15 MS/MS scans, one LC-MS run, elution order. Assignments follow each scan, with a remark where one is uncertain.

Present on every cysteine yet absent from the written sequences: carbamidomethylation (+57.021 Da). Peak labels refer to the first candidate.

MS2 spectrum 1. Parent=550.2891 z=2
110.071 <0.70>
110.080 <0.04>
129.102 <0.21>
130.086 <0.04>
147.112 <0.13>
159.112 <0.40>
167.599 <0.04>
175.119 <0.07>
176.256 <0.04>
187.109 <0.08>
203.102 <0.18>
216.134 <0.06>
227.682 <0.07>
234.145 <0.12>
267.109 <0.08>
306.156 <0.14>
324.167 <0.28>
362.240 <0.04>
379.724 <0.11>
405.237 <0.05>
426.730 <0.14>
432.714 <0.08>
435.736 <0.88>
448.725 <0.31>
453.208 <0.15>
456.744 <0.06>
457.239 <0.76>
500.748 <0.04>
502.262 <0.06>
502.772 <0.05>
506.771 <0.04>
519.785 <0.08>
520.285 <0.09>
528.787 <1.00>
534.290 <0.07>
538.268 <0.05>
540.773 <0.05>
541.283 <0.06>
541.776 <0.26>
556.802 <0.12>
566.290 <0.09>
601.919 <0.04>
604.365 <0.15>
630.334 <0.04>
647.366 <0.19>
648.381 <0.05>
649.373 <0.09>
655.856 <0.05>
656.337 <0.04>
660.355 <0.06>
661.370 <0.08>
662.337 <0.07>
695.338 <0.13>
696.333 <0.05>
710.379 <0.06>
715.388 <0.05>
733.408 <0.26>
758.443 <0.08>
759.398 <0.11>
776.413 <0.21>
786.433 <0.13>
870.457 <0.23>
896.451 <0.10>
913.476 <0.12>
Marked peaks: y(1) = 147.112 | y(2) = 234.145 | y(4) = 534.290 | y(5) = 647.366 | y(6) = 776.413 | y(7) = 913.476 | y(7)++ = 457.239 | y(8)++ = 506.771 | b(2) = 187.109 | b(3) = 324.167 | b(4) = 453.208 | b(5) = 566.290 | b(6) = 695.338 | y(1)-H2O = 129.102 | y(1)-NH3 = 130.086 | y(2)-H2O = 216.134 | y(5)-NH3 = 630.334 | y(6)-NH3 = 759.398 | y(7)-NH3 = 896.451 | y(7)-NH3++ = 448.725 | b(3)-H2O = 306.156 | a(2) = 159.112 | p-H2O++ = 541.283 | p-NH3++ = 541.776 | internal HE = 267.109 | H immonium = 110.071
Rank 1: SVHELEK(carb)SK
Certainty: 0.90
Also possible: none in contention

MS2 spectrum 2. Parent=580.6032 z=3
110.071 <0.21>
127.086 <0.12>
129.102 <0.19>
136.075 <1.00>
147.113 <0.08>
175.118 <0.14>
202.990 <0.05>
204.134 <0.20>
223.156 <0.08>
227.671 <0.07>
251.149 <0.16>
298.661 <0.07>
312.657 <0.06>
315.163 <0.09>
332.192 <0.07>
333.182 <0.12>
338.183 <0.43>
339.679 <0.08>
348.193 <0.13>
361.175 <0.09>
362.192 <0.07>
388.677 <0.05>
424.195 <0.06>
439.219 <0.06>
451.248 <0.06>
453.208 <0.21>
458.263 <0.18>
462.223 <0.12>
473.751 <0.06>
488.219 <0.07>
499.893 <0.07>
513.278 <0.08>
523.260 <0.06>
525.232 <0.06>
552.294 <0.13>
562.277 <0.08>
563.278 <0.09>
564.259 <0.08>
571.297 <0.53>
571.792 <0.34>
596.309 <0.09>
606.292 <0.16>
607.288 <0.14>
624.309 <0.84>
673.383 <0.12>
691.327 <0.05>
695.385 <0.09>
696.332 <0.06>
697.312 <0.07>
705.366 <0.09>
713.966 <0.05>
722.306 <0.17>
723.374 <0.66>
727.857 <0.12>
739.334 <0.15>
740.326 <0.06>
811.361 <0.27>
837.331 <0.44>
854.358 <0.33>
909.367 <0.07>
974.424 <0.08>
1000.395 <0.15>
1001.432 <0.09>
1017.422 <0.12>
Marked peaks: y(1) = 175.118 | y(3) = 453.208 | y(5) = 739.334 | y(6) = 854.358 | y(7) = 1017.422 | b(3) = 338.183 | b(6) = 624.309 | b(6)++ = 312.657 | b(7) = 723.374 | b(7)++ = 362.192 | y(5)-NH3 = 722.306 | y(6)-NH3 = 837.331 | y(7)-NH3 = 1000.395 | b(6)-H2O = 606.292 | b(6)-NH3 = 607.288 | b(7)-H2O = 705.366 | a(6) = 596.309 | a(7) = 695.385 | internal HTGQ = 424.195 | H immonium = 110.071 | Y immonium = 136.075
Rank 1: VTHTGQVYDDK(carb)DYR
Certainty: 0.90
Also possible: none in contention

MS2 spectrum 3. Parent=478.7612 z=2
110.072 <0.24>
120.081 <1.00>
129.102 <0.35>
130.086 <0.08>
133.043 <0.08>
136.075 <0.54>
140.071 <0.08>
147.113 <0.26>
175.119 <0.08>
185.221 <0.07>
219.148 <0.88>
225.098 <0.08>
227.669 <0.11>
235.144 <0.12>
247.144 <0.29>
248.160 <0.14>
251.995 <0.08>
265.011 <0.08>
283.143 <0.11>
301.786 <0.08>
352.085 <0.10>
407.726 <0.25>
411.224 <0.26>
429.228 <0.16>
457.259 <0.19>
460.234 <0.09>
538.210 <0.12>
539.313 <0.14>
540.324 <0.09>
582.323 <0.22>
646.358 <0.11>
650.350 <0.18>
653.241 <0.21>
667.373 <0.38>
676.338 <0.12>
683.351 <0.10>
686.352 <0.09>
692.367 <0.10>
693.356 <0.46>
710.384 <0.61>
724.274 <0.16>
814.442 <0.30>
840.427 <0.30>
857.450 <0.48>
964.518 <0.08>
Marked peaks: y(1) = 147.113 | y(2) = 248.160 | y(3) = 411.224 | y(4) = 582.323 | y(5) = 710.384 | y(6) = 857.450 | y(6)++ = 429.228 | b(2) = 247.144 | y(1)-H2O = 129.102 | y(1)-NH3 = 130.086 | y(5)-H2O = 692.367 | y(5)-NH3 = 693.356 | y(6)-NH3 = 840.427 | a(2) = 219.148 | F immonium = 120.081 | Y immonium = 136.075
Rank 1: VFQK(carb)YTK
Certainty: 0.90
Also possible: none in contention

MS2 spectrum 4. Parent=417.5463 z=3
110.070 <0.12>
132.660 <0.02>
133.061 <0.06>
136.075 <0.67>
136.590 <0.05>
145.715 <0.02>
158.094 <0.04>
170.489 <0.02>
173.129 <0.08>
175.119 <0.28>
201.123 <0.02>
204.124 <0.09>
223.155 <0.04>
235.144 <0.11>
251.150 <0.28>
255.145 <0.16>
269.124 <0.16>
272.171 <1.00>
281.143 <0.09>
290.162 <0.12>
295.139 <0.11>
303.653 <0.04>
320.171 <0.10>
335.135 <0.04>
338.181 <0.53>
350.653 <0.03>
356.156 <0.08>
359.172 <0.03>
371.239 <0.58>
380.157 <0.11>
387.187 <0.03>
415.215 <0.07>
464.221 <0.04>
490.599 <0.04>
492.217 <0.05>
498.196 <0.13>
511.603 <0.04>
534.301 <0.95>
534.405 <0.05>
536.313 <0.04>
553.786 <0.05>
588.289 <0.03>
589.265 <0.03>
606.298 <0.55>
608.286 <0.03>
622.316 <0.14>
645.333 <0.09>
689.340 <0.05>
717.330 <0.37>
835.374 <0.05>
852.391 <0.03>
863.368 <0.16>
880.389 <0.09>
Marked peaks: y(1) = 175.119 | y(2) = 272.171 | y(2)++ = 136.590 | y(3) = 371.239 | y(4) = 534.301 | b(2) = 251.150 | b(3) = 338.181 | b(6) = 589.265 | b(6)++ = 295.139 | b(7) = 717.330 | b(7)++ = 359.172 | b(8) = 880.389 | y(1)-NH3 = 158.094 | y(2)-NH3 = 255.145 | y(5)-NH3 = 645.333 | b(3)-H2O = 320.171 | b(7)-NH3++ = 350.653 | b(8)-NH3 = 863.368 | a(2) = 223.155 | a(8) = 852.391 | internal LS-CO = 173.129 | internal LS = 201.123 | internal PD(-h2o)GQ = 380.157 | H immonium = 110.070 | Y immonium = 136.075
Rank 1: HLSPD(-h2o)GQYVPR
Certainty: 0.85
Also possible: none in contention

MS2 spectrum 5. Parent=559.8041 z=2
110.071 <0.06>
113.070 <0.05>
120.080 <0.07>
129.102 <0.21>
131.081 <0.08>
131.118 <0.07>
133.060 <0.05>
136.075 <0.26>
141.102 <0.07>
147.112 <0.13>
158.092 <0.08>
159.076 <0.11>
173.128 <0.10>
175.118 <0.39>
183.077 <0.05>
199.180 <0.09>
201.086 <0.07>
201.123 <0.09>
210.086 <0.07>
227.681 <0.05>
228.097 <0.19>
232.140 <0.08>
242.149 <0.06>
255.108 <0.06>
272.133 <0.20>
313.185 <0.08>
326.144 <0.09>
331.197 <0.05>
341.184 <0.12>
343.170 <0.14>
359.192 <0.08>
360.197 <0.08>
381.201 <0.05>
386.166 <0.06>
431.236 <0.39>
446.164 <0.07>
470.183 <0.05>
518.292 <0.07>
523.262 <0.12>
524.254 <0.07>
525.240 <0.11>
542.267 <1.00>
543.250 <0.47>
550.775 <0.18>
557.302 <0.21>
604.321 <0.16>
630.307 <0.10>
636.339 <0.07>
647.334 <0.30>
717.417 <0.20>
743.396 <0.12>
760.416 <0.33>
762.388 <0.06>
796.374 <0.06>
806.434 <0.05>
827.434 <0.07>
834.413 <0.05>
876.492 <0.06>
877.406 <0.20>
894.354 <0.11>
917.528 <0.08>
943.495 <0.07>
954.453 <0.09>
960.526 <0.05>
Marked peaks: y(1) = 147.112 | y(4) = 518.292 | y(5) = 647.334 | y(6) = 760.416 | y(8) = 960.526 | b(2) = 159.076 | b(4) = 359.192 | y(1)-H2O = 129.102 | y(5)-NH3 = 630.307 | y(6)-NH3 = 743.396 | b(3)-H2O = 228.097 | b(4)-H2O = 341.184 | a(2) = 131.081 | a(4) = 331.197
Rank 1: ASSLIEEAK(carb)K
Certainty: 0.90
Also possible: none in contention

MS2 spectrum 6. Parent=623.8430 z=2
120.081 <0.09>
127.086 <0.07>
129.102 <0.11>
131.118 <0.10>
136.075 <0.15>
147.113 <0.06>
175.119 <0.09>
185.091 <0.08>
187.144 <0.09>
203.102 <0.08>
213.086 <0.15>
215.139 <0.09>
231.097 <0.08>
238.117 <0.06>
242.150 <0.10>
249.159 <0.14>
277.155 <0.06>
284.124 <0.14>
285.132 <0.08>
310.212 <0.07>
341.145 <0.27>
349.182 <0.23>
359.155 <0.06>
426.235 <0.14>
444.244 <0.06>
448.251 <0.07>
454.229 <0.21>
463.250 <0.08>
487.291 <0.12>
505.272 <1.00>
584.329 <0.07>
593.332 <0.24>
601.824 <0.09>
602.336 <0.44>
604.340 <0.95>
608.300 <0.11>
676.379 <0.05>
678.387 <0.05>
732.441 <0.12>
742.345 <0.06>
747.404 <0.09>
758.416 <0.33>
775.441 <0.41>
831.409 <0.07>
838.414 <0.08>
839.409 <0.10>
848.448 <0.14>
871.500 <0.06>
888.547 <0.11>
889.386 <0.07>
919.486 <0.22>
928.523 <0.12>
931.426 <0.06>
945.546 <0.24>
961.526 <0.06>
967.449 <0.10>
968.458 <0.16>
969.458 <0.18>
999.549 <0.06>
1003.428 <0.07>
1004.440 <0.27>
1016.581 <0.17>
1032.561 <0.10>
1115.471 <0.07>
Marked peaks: y(1) = 175.119 | y(3) = 349.182 | y(4) = 448.251 | y(5) = 505.272 | y(6) = 604.340 | y(7) = 775.441 | y(9) = 945.546 | y(10) = 1016.581 | b(2) = 231.097 | b(4) = 359.155 | y(7)-NH3 = 758.416 | y(8)-NH3 = 871.500 | y(9)-NH3 = 928.523 | y(10)-NH3 = 999.549 | b(2)-H2O = 213.086 | b(3)-H2O = 284.124 | b(4)-H2O = 341.145 | b(5)-H2O = 454.229 | a(2) = 203.102 | internal AGL = 242.150
Rank 1: ETAGLK(carb)VGVSSR
Certainty: 0.90
Also possible: none in contention

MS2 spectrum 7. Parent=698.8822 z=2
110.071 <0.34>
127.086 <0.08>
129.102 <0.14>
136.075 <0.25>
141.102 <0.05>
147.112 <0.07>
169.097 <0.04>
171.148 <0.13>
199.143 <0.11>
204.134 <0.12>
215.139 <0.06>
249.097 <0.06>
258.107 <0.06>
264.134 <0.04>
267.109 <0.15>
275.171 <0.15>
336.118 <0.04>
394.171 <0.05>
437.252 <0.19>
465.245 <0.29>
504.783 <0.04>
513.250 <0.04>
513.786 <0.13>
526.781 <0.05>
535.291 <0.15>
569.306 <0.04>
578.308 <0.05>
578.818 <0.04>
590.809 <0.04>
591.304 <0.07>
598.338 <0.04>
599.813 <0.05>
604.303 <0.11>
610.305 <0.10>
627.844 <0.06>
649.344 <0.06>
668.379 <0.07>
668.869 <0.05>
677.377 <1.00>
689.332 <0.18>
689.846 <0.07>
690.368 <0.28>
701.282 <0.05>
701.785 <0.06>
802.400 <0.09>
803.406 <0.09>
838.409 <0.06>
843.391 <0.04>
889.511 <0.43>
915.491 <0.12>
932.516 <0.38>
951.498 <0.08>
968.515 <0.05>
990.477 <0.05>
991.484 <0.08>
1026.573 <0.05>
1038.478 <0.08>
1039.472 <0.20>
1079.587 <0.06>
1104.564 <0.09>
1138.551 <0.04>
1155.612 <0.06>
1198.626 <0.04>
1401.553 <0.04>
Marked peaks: y(1) = 147.112 | y(2) = 204.134 | y(3) = 275.171 | y(8) = 932.516 | y(9)++ = 535.291 | y(10) = 1198.626 | y(10)++ = 599.813 | y(11)++ = 649.344 | b(2) = 199.143 | b(4) = 465.245 | b(7) = 838.409 | b(8) = 951.498 | y(1)-H2O = 129.102 | y(8)-NH3 = 915.491 | y(9)-NH3++ = 526.781 | y(10)-H2O++ = 590.809 | y(10)-NH3++ = 591.304 | a(2) = 171.148 | a(4) = 437.252 | p-NH3++ = 690.368 | H immonium = 110.071
Rank 1: VVEHPEFLK(carb)AGK
Certainty: 0.90
Also possible: none in contention

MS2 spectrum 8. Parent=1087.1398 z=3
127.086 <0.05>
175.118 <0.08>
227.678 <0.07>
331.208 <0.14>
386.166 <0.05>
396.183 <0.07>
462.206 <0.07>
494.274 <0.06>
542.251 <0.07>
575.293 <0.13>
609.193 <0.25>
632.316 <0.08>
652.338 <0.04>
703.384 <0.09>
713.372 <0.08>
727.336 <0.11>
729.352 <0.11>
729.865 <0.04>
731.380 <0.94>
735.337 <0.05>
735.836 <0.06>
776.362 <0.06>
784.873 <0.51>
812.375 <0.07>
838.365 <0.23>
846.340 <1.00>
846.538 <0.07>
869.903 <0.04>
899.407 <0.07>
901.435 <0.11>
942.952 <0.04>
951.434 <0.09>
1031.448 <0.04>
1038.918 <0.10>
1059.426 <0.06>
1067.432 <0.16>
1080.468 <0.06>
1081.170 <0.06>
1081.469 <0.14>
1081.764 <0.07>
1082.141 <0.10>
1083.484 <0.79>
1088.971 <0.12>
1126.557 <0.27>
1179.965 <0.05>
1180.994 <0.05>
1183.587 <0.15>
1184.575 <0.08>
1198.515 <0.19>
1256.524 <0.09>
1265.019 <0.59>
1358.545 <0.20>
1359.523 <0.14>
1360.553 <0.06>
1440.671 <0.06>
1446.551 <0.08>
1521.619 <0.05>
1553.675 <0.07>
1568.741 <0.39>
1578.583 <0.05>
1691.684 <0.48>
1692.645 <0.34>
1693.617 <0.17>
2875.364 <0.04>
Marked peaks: y(1) = 175.118 | y(3) = 331.208 | y(4) = 494.274 | y(6) = 652.338 | y(7) = 812.375 | y(8) = 899.407 | y(10) = 1083.484 | y(10)++ = 542.251 | y(11) = 1198.515 | y(12) = 1358.545 | y(13) = 1521.619 | y(15) = 1691.684 | y(15)++ = 846.340 | y(19)++ = 1038.918 | y(20)++ = 1067.432 | y(24)++ = 1265.019 | b(5) = 462.206 | b(6) = 575.293 | b(7) = 632.316 | b(8) = 731.380 | b(10) = 901.435 | b(12) = 1126.557 | b(13) = 1183.587 | b(16) = 1440.671 | b(17) = 1568.741 | b(17)++ = 784.873 | b(19)++ = 869.903 | b(20)++ = 951.434 | b(21)++ = 1031.448 | b(22)++ = 1088.971 | b(24)++ = 1180.994 | y(24)-NH3++ = 1256.524 | b(8)-H2O = 713.372 | b(17)-NH3++ = 776.362 | b(22)-NH3++ = 1080.468 | a(2) = 127.086 | a(8) = 703.384 | p-NH3+++ = 1081.469 | internal QGP(ox)S = 386.166 | internal P(ox)GPQ = 396.183 | internal P(ox)GYCD = 609.193
Rank 1: GPP(ox)GHLGVP(ox)GPQGP(ox)SGQP(ox)GYCDPSSCSAYGVR
Certainty: 0.65
Also possible: none in contention

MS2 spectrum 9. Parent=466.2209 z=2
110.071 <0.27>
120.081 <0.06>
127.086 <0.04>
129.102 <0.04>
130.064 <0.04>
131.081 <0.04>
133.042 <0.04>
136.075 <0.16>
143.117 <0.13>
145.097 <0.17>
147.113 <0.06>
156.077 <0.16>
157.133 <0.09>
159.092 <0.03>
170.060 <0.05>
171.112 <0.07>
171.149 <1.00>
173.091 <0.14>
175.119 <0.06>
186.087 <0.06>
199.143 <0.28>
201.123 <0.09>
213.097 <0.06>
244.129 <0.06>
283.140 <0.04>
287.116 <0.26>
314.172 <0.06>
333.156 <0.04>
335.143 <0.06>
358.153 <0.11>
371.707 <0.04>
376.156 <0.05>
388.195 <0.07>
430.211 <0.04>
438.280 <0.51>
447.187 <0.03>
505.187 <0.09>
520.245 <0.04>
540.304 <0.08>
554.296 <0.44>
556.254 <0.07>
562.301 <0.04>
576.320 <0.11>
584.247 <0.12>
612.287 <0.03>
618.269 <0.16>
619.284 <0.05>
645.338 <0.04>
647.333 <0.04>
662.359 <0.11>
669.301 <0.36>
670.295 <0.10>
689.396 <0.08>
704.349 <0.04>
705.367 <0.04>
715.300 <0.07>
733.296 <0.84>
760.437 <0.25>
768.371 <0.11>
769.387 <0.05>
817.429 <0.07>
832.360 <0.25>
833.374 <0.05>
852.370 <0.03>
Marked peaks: y(2) = 287.116 | y(3) = 358.153 | y(4) = 505.187 | y(5) = 618.269 | y(6) = 733.296 | y(7) = 832.360 | b(2) = 199.143 | b(3) = 314.172 | y(6)-CH4SO = 669.301 | y(7)-CH4SO = 768.371 | a(2) = 171.149 | internal DLM(ox)A = 447.187 | H immonium = 110.071
Rank 1: VVDLM(ox)AHM
Certainty: 0.99
Also possible: none in contention

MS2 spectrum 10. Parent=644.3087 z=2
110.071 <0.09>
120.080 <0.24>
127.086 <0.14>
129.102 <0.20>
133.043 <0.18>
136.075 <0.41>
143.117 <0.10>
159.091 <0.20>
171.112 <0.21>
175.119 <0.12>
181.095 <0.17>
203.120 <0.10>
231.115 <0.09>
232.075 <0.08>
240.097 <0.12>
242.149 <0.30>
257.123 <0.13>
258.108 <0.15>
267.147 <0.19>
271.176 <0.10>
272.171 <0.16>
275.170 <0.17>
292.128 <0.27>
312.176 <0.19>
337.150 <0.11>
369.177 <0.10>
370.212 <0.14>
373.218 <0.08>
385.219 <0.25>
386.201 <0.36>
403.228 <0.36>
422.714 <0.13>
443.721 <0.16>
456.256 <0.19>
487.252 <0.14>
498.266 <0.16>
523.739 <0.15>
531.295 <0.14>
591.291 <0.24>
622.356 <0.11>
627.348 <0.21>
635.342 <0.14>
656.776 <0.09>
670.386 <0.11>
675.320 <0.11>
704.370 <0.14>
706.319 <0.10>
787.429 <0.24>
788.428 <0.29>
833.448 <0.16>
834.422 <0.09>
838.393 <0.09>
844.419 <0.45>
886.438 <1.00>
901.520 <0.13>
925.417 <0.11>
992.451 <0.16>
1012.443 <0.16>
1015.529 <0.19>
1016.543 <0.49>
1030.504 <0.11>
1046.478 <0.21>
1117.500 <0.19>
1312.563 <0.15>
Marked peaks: y(1) = 175.119 | y(4) = 531.295 | y(7) = 886.438 | y(7)++ = 443.721 | y(8) = 1046.478 | y(8)++ = 523.739 | y(9) = 1117.500 | b(2) = 171.112 | b(3) = 242.149 | a(2) = 143.117 | C(cam) immonium = 133.043 | W immonium = 159.091
Rank 1: VAACPEEIGWR
Certainty: 0.99
Also possible: none in contention

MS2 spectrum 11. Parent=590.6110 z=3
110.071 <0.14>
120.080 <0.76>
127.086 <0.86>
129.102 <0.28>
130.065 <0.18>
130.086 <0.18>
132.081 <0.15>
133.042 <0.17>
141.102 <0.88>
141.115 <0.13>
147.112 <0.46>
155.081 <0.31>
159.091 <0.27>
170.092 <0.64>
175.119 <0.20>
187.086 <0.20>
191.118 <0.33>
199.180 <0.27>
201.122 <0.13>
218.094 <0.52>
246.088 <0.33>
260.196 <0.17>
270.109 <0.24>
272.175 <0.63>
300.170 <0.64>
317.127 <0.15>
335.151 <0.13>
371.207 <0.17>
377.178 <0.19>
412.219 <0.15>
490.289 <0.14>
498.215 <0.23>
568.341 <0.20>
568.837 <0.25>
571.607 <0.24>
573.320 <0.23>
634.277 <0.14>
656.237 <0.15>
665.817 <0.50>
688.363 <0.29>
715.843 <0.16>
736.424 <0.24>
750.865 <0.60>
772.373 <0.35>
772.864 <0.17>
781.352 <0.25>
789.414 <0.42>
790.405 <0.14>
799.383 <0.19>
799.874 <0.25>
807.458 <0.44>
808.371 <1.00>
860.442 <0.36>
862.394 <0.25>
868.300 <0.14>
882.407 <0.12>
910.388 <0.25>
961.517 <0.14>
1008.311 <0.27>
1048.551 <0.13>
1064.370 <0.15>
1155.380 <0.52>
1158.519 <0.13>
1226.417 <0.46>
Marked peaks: y(1) = 147.112 | y(2) = 260.196 | y(6) = 688.363 | y(7) = 789.414 | y(8) = 860.442 | y(10) = 1158.519 | y(12)++ = 665.817 | y(14)++ = 750.865 | y(15)++ = 808.371 | y(16)+++ = 571.607 | b(2) = 155.081 | b(3) = 270.109 | b(9) = 910.388 | y(1)-H2O = 129.102 | y(1)-NH3 = 130.086 | y(7)-NH3 = 772.373 | y(15)-H2O++ = 799.383 | y(15)-NH3++ = 799.874 | a(2) = 127.086 | F immonium = 120.080
Rank 1: GPDGLTAFEATDNQAIK, carrying a sodium ion in place of a proton (+21.982 Da) at an undetermined site
Certainty: 0.90
Also possible: none in contention

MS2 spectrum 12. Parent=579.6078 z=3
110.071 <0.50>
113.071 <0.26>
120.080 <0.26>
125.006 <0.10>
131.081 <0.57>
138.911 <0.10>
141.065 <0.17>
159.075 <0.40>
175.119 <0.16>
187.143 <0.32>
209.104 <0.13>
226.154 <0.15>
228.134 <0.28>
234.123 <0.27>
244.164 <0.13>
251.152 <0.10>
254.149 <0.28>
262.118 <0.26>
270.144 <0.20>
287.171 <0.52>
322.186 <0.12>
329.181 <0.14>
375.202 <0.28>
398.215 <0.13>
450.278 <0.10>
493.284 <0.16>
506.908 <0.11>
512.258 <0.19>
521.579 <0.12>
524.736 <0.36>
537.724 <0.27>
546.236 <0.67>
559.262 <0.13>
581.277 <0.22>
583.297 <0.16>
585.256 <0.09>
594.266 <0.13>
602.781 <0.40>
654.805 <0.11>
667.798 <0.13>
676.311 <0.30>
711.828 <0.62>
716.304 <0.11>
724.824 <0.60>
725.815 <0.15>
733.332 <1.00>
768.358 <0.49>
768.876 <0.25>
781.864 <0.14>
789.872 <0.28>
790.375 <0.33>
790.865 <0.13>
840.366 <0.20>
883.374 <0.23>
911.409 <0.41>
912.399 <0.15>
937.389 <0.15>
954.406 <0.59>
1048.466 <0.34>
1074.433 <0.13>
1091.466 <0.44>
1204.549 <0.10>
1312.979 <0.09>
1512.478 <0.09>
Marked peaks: y(1) = 175.119 | y(2) = 322.186 | y(3) = 493.284 | y(5) = 768.358 | y(6) = 883.374 | y(7) = 954.406 | y(8) = 1091.466 | y(8)++ = 546.236 | y(9) = 1204.549 | y(9)++ = 602.781 | y(10)++ = 676.311 | y(11)++ = 733.332 | y(12)++ = 789.872 | b(2) = 159.075 | b(13)++ = 781.864 | y(7)-NH3 = 937.389 | y(8)-NH3 = 1074.433 | y(8)-NH3++ = 537.724 | y(9)-NH3++ = 594.266 | y(10)-NH3++ = 667.798 | y(11)-NH3++ = 724.824 | b(2)-H2O = 141.065 | b(3)-H2O = 254.149 | a(2) = 131.081 | a(3) = 244.164 | internal HA = 209.104 | internal IN = 228.134 | internal NF-CO = 234.123 | internal NF = 262.118 | internal TIN = 329.181 | internal INF = 375.202 | internal FLH = 398.215 | internal NFLH = 512.258 | H immonium = 110.071 | F immonium = 120.080 | y(12)++ M+1 = 790.375
Rank 1: GTINFLHADCDK(carb)FR
Certainty: 0.70
Also possible: none in contention

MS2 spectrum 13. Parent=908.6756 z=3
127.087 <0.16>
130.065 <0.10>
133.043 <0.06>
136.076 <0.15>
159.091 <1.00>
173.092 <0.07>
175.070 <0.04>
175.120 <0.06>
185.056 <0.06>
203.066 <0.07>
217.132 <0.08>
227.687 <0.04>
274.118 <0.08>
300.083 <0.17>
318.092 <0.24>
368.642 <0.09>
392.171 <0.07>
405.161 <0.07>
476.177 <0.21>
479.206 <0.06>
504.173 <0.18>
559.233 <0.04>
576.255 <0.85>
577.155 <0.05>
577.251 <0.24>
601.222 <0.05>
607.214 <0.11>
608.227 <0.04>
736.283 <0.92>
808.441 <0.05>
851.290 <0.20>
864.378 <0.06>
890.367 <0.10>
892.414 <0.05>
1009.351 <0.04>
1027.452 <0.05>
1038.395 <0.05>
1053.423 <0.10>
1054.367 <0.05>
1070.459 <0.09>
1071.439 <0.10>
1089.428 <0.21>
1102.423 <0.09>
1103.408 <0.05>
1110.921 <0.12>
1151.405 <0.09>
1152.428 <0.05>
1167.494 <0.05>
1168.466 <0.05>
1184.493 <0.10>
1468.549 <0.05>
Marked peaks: y(1) = 175.120 | y(3) = 392.171 | y(4) = 479.206 | y(5) = 576.255 | y(6) = 736.283 | y(6)++ = 368.642 | y(8) = 1070.459 | y(9) = 1184.493 | y(17)++ = 1110.921 | b(2) = 203.066 | b(3) = 318.092 | b(4) = 504.173 | b(5) = 601.222 | y(5)-NH3 = 559.233 | y(7)-NH3 = 890.367 | y(8)-NH3 = 1053.423 | y(11)-NH3 = 1468.549 | y(17)-NH3++ = 1102.423 | b(2)-H2O = 185.056 | b(3)-H2O = 300.083 | a(2) = 175.070 | a(4) = 476.177 | internal PFC = 405.161 | internal PFCSD = 607.214 | C(cam) immonium = 133.043 | Y immonium = 136.076 | W immonium = 159.091
Rank 1: DSDWPFCSDEDWNYK(carb)CPSGCR
Certainty: 0.85
Also possible: none in contention

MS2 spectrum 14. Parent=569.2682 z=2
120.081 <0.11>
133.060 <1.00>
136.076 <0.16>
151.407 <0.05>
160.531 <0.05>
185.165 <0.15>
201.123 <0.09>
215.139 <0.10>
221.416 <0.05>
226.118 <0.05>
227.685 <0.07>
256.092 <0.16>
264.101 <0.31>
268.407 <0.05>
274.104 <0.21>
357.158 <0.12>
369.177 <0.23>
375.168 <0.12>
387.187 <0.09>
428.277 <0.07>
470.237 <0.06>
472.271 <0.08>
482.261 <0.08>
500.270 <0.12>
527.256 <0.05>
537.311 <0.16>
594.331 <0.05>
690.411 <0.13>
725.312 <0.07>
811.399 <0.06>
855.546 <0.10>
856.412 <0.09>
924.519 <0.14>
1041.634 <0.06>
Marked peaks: y(1) = 133.060 | y(2) = 264.101 | b(3) = 274.104 | b(4) = 387.187 | b(5) = 500.270 | b(3)-H2O = 256.092 | b(4)-H2O = 369.177 | b(5)-H2O = 482.261 | internal TI = 215.139 | internal LCT-H2O = 357.158 | internal LCT = 375.168
Rank 1: DGTILCTLMN
Certainty: 0.99
Also possible: none in contention

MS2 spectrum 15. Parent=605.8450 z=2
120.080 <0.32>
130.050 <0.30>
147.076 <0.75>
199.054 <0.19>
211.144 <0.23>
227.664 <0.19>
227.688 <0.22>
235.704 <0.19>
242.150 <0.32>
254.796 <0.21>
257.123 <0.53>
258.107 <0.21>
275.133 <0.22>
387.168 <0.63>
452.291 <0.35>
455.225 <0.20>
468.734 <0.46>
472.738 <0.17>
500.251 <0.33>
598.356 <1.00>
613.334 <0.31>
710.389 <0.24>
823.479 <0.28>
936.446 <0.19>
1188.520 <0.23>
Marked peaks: y(1) = 147.076 | y(2) = 275.133 | y(5) = 598.356 | b(3) = 387.168 | b(4) = 500.251 | b(5) = 613.334 | b(6) = 710.389 | b(7) = 823.479 | y(1)-NH3 = 130.050 | y(2)-H2O = 257.123 | y(2)-NH3 = 258.107 | internal LP = 211.144 | internal LQ = 242.150 | internal PLLQ = 452.291
Rank 1: WAELLPLLQQ
Certainty: 0.99
Also possible: none in contention

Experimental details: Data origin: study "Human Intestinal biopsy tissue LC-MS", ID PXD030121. The specimen is from Homo sapiens. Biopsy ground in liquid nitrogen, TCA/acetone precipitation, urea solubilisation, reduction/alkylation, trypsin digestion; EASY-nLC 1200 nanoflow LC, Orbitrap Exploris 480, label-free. Experimental condition: material: colon biopsy tissue; clinical group: severe ulcerative colitis; treatment: none (no infliximab history). Proteins were proteolysed with trypsin. Instrument = Orbitrap Exploris 480; fragmentation = HCD.